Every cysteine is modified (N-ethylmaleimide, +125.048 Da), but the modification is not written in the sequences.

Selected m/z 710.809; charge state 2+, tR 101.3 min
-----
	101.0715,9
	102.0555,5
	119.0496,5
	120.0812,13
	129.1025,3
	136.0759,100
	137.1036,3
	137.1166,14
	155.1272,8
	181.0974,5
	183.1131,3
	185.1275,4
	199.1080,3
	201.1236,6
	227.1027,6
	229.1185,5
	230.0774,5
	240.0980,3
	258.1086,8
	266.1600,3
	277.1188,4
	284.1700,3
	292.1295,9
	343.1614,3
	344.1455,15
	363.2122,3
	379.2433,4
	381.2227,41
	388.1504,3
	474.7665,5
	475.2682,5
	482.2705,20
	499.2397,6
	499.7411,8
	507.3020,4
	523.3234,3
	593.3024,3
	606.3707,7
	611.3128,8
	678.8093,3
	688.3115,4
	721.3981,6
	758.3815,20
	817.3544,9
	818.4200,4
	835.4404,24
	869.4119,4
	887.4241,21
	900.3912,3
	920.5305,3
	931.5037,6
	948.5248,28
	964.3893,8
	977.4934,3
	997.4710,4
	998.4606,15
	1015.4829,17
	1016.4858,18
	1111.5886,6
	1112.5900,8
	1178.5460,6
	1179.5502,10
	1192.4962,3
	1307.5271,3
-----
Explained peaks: 185.1275 (y1 +R(+10)), 688.3115 (y4 +CFQ), 817.3544 (y5 +E), 964.3893 (y6 +M(ox)), 1192.4962 (y8 +DL), 1307.5271 (y9 +D), 229.1185 (b2 +LD), 344.1455 (b3 +D), 900.3912 (y6-CH4SO), 201.1236 (a2), 678.8093 (p-CH4SO++), 101.0715 (Imm-Q), 102.0555 (Imm-E), 120.0812 (Imm-F)
Putative peptide: LDDLM(ox)ECFQR(+10)
Confidence in the match: high
Could also be: none
Chemical formula: C53[13C]6H91N11[15N]4O21S2
Calculated monoisotopic mass: 1419.6038 Da
Matched intensity: 15%
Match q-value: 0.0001
From protein: Splicing factor SRp54 (Srp54, O61646)
Protein's organism: Drosophila melanogaster
Order not fixed by the main ion series: C7-Q9

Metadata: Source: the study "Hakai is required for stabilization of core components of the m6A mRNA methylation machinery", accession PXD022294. Sample species: Drosophila melanogaster. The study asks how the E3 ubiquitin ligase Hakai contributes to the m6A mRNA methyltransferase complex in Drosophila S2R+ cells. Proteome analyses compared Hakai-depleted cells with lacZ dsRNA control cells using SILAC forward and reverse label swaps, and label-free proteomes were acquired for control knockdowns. Experimental condition: strain: S2R+; material: cells; silac mix: Hakai knockdown (heavy) vs lacZ control knockdown (light), forward. The sample was digested using trypsin. Setup: Q Exactive Plus, HCD.